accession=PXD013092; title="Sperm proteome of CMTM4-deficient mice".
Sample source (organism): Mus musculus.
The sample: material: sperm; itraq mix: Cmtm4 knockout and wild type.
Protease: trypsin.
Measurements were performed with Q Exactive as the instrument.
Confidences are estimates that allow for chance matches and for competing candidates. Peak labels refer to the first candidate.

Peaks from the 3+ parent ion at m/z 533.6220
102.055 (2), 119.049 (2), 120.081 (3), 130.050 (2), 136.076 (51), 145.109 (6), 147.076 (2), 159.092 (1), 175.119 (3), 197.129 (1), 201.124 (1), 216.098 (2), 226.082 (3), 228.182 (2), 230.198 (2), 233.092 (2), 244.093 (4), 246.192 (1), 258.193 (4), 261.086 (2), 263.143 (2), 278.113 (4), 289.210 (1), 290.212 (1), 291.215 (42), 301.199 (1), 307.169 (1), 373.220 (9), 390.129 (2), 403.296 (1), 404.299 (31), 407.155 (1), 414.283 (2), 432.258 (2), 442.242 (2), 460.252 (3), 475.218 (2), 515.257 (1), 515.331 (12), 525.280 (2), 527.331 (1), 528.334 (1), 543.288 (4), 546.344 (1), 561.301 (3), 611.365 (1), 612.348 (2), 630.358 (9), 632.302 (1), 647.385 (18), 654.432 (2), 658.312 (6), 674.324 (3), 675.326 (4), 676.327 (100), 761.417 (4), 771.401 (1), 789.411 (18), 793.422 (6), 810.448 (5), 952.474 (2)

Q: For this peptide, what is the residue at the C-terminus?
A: Lysine, i.e. K.

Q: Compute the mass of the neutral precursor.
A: It comes to 1597.844 Da, via (m/z − 1.00728) × 3.

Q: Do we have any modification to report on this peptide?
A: Yes, it carries an iTRAQ 4-plex tag on the N-terminus and an iTRAQ 4-plex tag on K11.

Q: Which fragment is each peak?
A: imm(E) (102.06), imm(Y) (136.08), whole tag (145.11), int NE-CO (216.10), int NE-H2O (226.08), a1 (230.20), int NE (244.09), b1 (258.19), int YN (278.11), y1 (291.22), b2 (373.22), y2 (404.30), int YNE (407.16), a3 (432.26), b3-H2O (442.24), b3 (460.25), y3-H2O (515.33), b4-H2O (543.29), b4 (561.30), y4-NH3 (630.36), y4 (647.39), b5-H2O (658.31), b5 (676.33), a6 (761.42), b6-H2O (771.40), b6 (789.41), y5-NH3 (793.42), y5 (810.45), b7 (952.47)

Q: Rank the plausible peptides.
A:
1. (+144.10)-LDSTDIYNELK(+144.10) (very high)

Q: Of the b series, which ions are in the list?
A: b1, b2, b3, b4, b5, b6 and b7.

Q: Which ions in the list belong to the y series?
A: y1, y2, y4 and y5.

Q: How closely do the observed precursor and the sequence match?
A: From the calculated m/z, 533.6220, an error of -0.1 ppm follows.

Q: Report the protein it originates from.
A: Tripeptidyl-peptidase 2 (Tpp2, Q64514), residues 1049 to 1059.